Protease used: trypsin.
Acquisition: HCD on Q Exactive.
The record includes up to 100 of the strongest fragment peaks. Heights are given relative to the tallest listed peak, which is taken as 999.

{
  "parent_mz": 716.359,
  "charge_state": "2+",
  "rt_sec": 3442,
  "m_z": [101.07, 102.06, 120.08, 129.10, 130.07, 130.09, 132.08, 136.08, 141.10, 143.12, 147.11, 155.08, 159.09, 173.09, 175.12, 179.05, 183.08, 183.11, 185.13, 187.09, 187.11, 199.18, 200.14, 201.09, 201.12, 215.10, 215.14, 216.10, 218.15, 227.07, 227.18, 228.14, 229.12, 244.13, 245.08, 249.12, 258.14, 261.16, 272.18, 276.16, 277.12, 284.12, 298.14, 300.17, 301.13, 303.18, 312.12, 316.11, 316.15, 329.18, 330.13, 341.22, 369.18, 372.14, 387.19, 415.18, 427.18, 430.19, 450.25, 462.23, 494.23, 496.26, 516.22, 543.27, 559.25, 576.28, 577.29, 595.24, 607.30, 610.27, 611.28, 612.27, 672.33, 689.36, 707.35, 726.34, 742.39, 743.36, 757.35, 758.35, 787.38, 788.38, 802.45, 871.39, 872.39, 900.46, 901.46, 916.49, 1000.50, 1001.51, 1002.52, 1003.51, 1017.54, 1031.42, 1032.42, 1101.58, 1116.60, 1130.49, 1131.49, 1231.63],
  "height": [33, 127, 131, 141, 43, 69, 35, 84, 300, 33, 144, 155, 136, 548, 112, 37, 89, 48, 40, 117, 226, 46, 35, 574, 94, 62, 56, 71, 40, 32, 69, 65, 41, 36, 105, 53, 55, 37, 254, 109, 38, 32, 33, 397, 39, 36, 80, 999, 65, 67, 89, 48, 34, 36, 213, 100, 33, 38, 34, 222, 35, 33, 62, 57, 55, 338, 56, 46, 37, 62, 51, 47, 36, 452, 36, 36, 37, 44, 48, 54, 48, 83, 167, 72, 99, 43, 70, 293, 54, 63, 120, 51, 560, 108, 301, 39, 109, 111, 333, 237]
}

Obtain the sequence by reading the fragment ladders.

Precursor: m/z 716.359; charge: 2+; neutral mass: 1430.703 Da.

The y series is read from the C-terminus and starts from water plus a proton (19.018):
y1 147.11: +128.09 = K
y2 276.16: +129.05 = E
y3 462.23: +186.07 = W
y4 576.28: +114.05 = N
y5 689.36: +113.08 = L/I
y6 802.45: +113.09 = L/I
y7 916.49: +114.04 = N
y8 1017.54: +101.05 = T
y9 1116.60: +99.06 = V
y10 1231.63: +115.03 = D
Difference between MH+ and the last y ion: 200.08 = a gap consistent with A + E

For the b series, read from the N-terminus and start from a proton (1.007):
b2 201.09: +200.08 = a gap consistent with A + E
b3 316.11: +115.02 = D
b4 415.18: +99.07 = V
b ion 743.36: +328.18 = residues not identified by this step

The steps fix [200.08]DVTNLLNWEK, where a mass stands for residues that they leave open. Each L may be isoleucine.

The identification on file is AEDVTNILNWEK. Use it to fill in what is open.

AE accounts for the 200.08 gap (calc. 200.080).
The peptide's calculated mass is 1430.704 Da.

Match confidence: 0.99
Assignments:
y1 147.11
y2 276.16
y3 462.23
y4 576.28
y5 689.36
y6 802.45
y7 916.49
y8 1017.54
y9 1116.60
y10 1231.63
b2 201.09
b3 316.11
b4 415.18
b7 743.36
y1-H2O 129.10
y1-NH3 130.09
y2-H2O 258.14
y4-NH3 559.25
y5-NH3 672.33
y8-NH3 1000.50
b2-H2O 183.08
b7-NH3 726.34
a2 173.09
a4 387.19
int DV-CO 187.11
int IL-CO 199.18
int NI-CO 200.14
int DV 215.10
int TN 216.10
int ED-H2O 227.07
int IL 227.18
int NI 228.14
int ED 245.08
int DVT-H2O 298.14
int NW 301.13
int DVT 316.15
int TNI 329.18
int NIL 341.22
Imm-E 102.06
Imm-W 159.09
y8-NH3 M+1 1001.51
Further peaks fit a co-eluting peptide: LWVC[Carbamidomethyl]NFC[Carbamidomethyl]FQR, 2+, precursor 715.33. Ions: y1 175.12, b2 300.17, y2 303.18, y3 450.25, y5 757.35, y6 871.39, y7 1031.42, y8 1130.49